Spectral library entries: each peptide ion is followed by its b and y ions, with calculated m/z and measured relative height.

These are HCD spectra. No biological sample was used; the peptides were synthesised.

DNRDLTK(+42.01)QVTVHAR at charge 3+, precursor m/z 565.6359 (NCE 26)
175.1190; 5 = y1 | 192.1111; 5 = y3²⁺ | 241.6453; 2 = y4²⁺ | 246.1561; 7 = y2 | 292.1692; 15 = y5²⁺ | 341.7034; 11 = y6²⁺ | 358.1721; 1 = b6²⁺ | 383.2150; 22 = y3
386.1783; 1 = b3 | 405.7327; 6 = y7²⁺ | 443.2249; 18 = b7²⁺ | 482.2834; 24 = y4 | 490.7854; 11 = y8²⁺ | 501.2052; 1 = b4 | 507.2542; 33 = b8²⁺ | 541.3093; 4 = y9²⁺
556.7884; 15 = b9²⁺ | 583.3311; 100 = y5 | 597.8513; 2 = y10²⁺ | 607.3122; 10 = b10²⁺ | 614.2892; 12 = b5 | 682.3995; 52 = y6 | 715.3369; 24 = b6 | 725.3759; 6 = b12²⁺
760.8944; 2 = b13²⁺ | 810.4581; 34 = y7 | 885.4424; 23 = b7 | 980.5636; 4 = y8 | 1013.5010; 30 = b8 | 1112.5695; 7 = b9 | 1213.6172; 1 = b10 | 1312.6855; 4 = b11

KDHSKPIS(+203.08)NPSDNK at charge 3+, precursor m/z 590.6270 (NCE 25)
147.1128; 7 = y1 | 244.1292; 27 = b2 | 261.1557; 100 = y2 | 280.6374; 4 = y5²⁺ | 403.7296; 6 = b7²⁺ | 468.2201; 17 = b4 | 560.2675; 19 = y5 | 587.7830; 4 = y9²⁺
596.3151; 42 = b5 | 654.3331; 34 = b10²⁺ | 674.3104; 5 = y6 | 755.3626; 37 = b12²⁺ | 763.8759; 29 = y12²⁺ | 821.3893; 30 = y13²⁺ | 1307.6591; 17 = b10

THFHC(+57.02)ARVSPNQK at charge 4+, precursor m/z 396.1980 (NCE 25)
147.1128; 15 = y1 | 239.1139; 38 = b2 | 243.6372; 5 = y4²⁺ | 262.1242; 34 = b4²⁺ | 275.1714; 4 = y2 | 304.1415; 1 = b7³⁺ | 337.1643; 1 = b8³⁺ | 342.1396; 5 = b5²⁺
353.8503; 11 = y9³⁺ | 366.1750; 20 = b9³⁺ | 386.1823; 13 = b3 | 398.5259; 2 = b10³⁺ | 399.5366; 26 = y10³⁺ | 414.7379; 2 = y7²⁺ | 436.5403; 25 = b11³⁺ | 448.5594; 96 = y11³⁺
450.2565; 26 = y8²⁺ | 455.7087; 2 = b7²⁺ | 479.2264; 2 = b12³⁺ | 486.2671; 14 = y4 | 494.2457; 93 = y12³⁺ | 505.2429; 5 = b8²⁺ | 523.2412; 8 = b4 | 530.2719; 100 = y9²⁺
548.7589; 46 = b9²⁺ | 573.2991; 2 = y5 | 597.2853; 1 = b10²⁺ | 598.8013; 18 = y10²⁺ | 654.3068; 42 = b11²⁺ | 672.3355; 12 = y11²⁺

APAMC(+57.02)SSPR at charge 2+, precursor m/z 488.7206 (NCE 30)
169.0972; 35 = b2 | 175.1190; 2 = y1 | 240.1343; 17 = b3 | 272.1717; 4 = y2 | 303.6368; 2 = y5²⁺ | 359.2037; 4 = y3 | 369.1571; 4 = y6²⁺ | 371.1747; 3 = b4
404.6757; 1 = y7²⁺ | 446.2358; 16 = y4 | 453.2020; 100 = y8²⁺ | 606.2664; 42 = y5 | 737.3069; 48 = y6 | 808.3440; 68 = y7 | 905.3968; 6 = y8

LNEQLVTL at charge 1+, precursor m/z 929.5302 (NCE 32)
228.1343; 52 = b2 | 233.1496; 9 = y2 | 332.2180; 2 = y3 | 357.1768; 50 = b3 | 485.2354; 100 = b4 | 573.3607; 1 = y5 | 598.3195; 53 = b5 | 697.3879; 10 = b6
798.4356; 2 = b7

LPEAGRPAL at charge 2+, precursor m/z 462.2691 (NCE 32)
132.1019; 9 = y1 | 211.1441; 6 = b2 | 300.1918; 5 = y3 | 340.1867; 6 = b3 | 396.7218; 11 = b8²⁺ | 405.7271; 100 = y8²⁺ | 456.2929; 1 = y4 | 513.3143; 16 = y5
584.3515; 74 = y6 | 713.3940; 86 = y7 | 792.4363; 1 = b8 | 810.4468; 30 = y8

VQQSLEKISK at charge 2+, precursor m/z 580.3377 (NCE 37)
147.1128; 26 = y1 | 228.1343; 100 = b2 | 234.1448; 63 = y2 | 347.2289; 27 = y3 | 356.1928; 11 = b3 | 359.2289; 2 = y6²⁺ | 402.7449; 6 = y7²⁺ | 475.3239; 40 = y4
530.8035; 2 = y9²⁺ | 556.3090; 2 = b5 | 604.3665; 33 = y5 | 685.3515; 2 = b6 | 717.4505; 21 = y6 | 804.4825; 62 = y7 | 926.5306; 3 = b8 | 932.5411; 47 = y8
1060.5997; 3 = y9

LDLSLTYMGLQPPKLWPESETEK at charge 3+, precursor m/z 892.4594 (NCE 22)
229.1183; 20 = b2 | 342.2024; 20 = b3 | 429.2344; 20 = b4 | 542.3184; 20 = b5 | 643.3661; 13 = b6 | 720.8721; 93 = y12²⁺ | 784.9014; 7 = y13²⁺ | 806.4294; 7 = b7
819.3730; 20 = y7 | 841.4434; 13 = y14²⁺ | 869.9542; 53 = y15²⁺ | 935.4744; 53 = y16²⁺ | 937.4699; 20 = b8 | 1017.0060; 60 = y17²⁺ | 1067.5299; 100 = y18²⁺ | 1124.0719; 40 = y19²⁺
1167.5879; 47 = y20²⁺ | 1224.1300; 13 = y21²⁺ | 1235.6340; 20 = b11 | 1281.6434; 7 = y22²⁺

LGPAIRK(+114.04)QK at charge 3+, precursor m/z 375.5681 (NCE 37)
147.1128; 33 = y1 | 171.1128; 31 = b2 | 275.1714; 9 = y2 | 339.2027; 5 = b4 | 393.7509; 14 = y5²⁺ | 429.2694; 69 = y6²⁺ | 477.7958; 72 = y7²⁺ | 506.3065; 32 = y8²⁺
517.3093; 15 = y3 | 673.4104; 41 = y4 | 786.4944; 45 = y5 | 857.5316; 100 = y6

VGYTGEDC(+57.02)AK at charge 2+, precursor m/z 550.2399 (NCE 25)
147.1128; 6 = y1 | 157.0972; 31 = b2 | 218.1499; 3 = y2 | 320.1605; 39 = b3 | 378.1806; 9 = y3 | 390.6633; 8 = y7²⁺ | 421.2082; 25 = b4 | 472.1949; 78 = y8²⁺
478.2296; 3 = b5 | 493.2075; 13 = y4 | 500.7057; 5 = y9²⁺ | 607.2722; 2 = b6 | 622.2501; 12 = y5 | 679.2715; 100 = y6 | 722.2991; 1 = b7 | 780.3193; 97 = y7
943.3826; 26 = y8 | 953.3669; 1 = b9 | 1000.4041; 60 = y9

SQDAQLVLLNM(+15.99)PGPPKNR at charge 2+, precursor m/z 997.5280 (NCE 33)
175.1190; 11 = y1 | 216.0979; 28 = b2 | 289.1619; 11 = y2 | 331.1248; 47 = b3 | 402.1619; 26 = b4 | 514.3096; 4 = y4 | 530.2205; 26 = b5 | 611.3624; 32 = y5
626.8452; 6 = y11²⁺ | 643.3046; 42 = b6 | 668.3839; 6 = y6 | 742.3730; 26 = b7 | 765.4366; 100 = y7 | 796.9507; 6 = y14²⁺ | 832.4692; 6 = y15²⁺ | 855.4570; 13 = b8
912.4720; 15 = y8 | 968.5411; 6 = b9 | 1026.5149; 40 = y9 | 1139.5990; 42 = y10 | 1252.6831; 55 = y11 | 1351.7515; 25 = y12 | 1464.8356; 11 = y13

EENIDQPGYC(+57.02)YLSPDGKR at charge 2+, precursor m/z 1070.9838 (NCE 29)
175.1190; 11 = y1 | 259.0925; 7 = b2 | 360.2354; 25 = y3 | 373.1354; 24 = b3 | 486.2195; 9 = b4 | 572.3151; 23 = y5 | 601.2464; 10 = b5 | 659.3471; 21 = y6
706.8350; 19 = y12²⁺ | 729.3050; 10 = b6 | 770.8643; 9 = y13²⁺ | 772.4312; 7 = y7 | 826.3577; 3 = b7 | 828.3777; 5 = y14²⁺ | 884.9198; 4 = y15²⁺ | 935.4945; 8 = y8
941.9412; 8 = y16²⁺ | 1006.4625; 7 = y17²⁺ | 1095.5251; 17 = y9 | 1258.5885; 9 = y10 | 1315.6100; 8 = y11 | 1412.6627; 100 = y12 | 1540.7213; 13 = y13 | 1655.7483; 18 = y14